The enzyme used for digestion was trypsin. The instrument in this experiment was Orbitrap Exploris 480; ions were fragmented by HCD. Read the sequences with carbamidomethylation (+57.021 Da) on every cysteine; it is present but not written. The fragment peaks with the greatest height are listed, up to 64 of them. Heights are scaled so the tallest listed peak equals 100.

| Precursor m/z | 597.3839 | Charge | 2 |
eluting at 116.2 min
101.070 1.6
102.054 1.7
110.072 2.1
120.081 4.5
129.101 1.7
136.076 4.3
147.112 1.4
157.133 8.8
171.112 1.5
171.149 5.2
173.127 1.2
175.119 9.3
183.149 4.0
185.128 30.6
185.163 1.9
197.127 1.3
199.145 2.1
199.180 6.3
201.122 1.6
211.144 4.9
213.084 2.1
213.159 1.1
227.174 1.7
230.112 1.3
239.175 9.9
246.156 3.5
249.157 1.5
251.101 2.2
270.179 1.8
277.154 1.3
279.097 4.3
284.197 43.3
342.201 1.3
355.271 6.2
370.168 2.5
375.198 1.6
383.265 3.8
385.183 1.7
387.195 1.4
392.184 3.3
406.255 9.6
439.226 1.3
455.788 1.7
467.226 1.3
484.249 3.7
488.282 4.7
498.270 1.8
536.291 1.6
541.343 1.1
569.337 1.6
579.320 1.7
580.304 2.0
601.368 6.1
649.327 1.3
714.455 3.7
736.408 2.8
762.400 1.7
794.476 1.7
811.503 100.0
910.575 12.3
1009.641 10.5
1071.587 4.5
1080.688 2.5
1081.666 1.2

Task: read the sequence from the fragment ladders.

Converting the precursor at m/z 597.3839 (2+) to neutral mass gives 1192.753 Da.

Reading from the C-terminal end, the y series starts at water plus a proton (19.018):
y1 175.119: +156.101 = R
y2 246.156: +71.037 = A
y3 375.198: +129.042 = E
y4 488.282: +113.084 = L/I
y5 601.368: +113.086 = L/I
y6 714.455: +113.087 = L/I
y7 811.503: +97.048 = P
y8 910.575: +99.072 = V
y9 1009.641: +99.066 = V
From the last y ion to the intact peptide (MH+): 184.12 = a gap that may be A + L/I (this step gives no order)

Series: b; read from: N-terminus; start: a proton (1.007):
b2 185.128: +184.121 = a gap that may be A + L/I (this step gives no order)
b3 284.197: +99.069 = V
b4 383.265: +99.068 = V

These steps get as far as (184.121 Da)VVPLLLEAR, leaving the gaps open. Leu and Ile weigh the same, so both are written L.

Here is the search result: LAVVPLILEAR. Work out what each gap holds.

184.121 Da is LA, whose residues add up to 184.121.
Calculated mass 1192.754 Da; observed 1192.753 Da.

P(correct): 0.99
Marked peaks: 811.503 [y(7)], 284.197 [b(3)], 185.128 [b(2)], 910.575 [y(8)], 1009.641 [y(9)], 406.255 [y(7) 2+], 175.119 [y(1)], 157.133 [a(2)], 199.180 [int(LI-CO)], 355.271 [a(4)], 601.368 [y(5)], 171.149 [int(VV-CO)], 211.144 [int(PL)], 488.282 [y(4)], 183.149 [int(PL-CO)], 383.265 [b(4)], 714.455 [y(6)], 246.156 [y(2)], 199.145 [int(VV)], 270.179 [int(AVV)], 227.174 [int(LI)], 102.054 [imm. E], 455.788 [y(8) 2+], 794.476 [y(7)-NH3], 375.198 [y(3)], 171.112 [int(AV)], 197.127 [int(VP)]